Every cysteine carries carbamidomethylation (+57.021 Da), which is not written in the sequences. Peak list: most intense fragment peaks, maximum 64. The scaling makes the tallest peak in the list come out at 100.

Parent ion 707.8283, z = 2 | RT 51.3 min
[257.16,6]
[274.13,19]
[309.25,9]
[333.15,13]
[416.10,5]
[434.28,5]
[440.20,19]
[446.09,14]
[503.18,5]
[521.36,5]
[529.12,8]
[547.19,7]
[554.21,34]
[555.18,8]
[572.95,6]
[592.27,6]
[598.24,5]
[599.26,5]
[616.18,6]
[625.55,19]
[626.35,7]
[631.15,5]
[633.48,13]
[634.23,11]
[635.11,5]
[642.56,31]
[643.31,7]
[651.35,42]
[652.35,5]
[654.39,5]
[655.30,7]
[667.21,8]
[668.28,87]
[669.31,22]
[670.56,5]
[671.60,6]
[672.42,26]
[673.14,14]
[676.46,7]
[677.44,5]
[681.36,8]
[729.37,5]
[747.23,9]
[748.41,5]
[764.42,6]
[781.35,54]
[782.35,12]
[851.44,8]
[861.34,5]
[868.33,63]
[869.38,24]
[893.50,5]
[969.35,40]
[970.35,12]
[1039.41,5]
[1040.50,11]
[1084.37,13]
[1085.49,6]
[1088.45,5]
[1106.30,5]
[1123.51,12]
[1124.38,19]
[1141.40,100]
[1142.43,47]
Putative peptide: LCGDTSLNNMQR[Label:13C(6)] (high)
Modified residues: a heavy SILAC label on R12
Formula: C48[13C]6H93N19O21S2
Calculated monoisotopic mass: 1413.6436 Da
Mass error: -1.1 ppm
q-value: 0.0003
From protein: Importin-5 (IPO5, O00410)
Location: 265-276
Organism: Homo sapiens
Measured neutral mass: 1413.642 Da
Order taken from the database: Q11-R12
Identified fragments:
ion	m/z
y2 +QR[Label:13C(6)]	309.25
y3 +M	440.20
y4 +N	554.21
y5 +N	668.28
y6 +L	781.35
y7 +S	868.33
y8 +T	969.35
y9 +D	1084.37
y10 +G	1141.40
y11^2+ +C	651.35
b2 +LC	274.13
b4 +GD	446.09
b5 +T	547.19
b6 +S	634.23
b7 +L	747.23
b8 +N	861.34
b10 +NM	1106.30
y7-NH3	851.44
y10-H2O	1123.51
y10-NH3	1124.38
b5-H2O	529.12
b6-H2O	616.18
b7-H2O	729.37
b10-H2O	1088.45
y4 13C	555.18
b6 13C	635.11
y5 13C	669.31
b7 13C	748.41
y6 13C	782.35
y7 13C	869.38
y8 13C	970.35
y9 13C	1085.49
y10 13C	1142.43

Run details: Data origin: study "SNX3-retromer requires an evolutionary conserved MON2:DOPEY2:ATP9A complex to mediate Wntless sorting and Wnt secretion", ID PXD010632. The material is from Homo sapiens. Sample conditions: strain: RPE-1; material: cell lysate; extract: GFP nanotrap immunoprecipitation; silac channels: GFP (light), GFP-SNX3 (medium), GFP-SNX12 (heavy). Proteolytic enzyme: trypsin. Instrument: LTQ Orbitrap Velos; fragmentation: CID. Fragment tolerance: 0.5 m/z.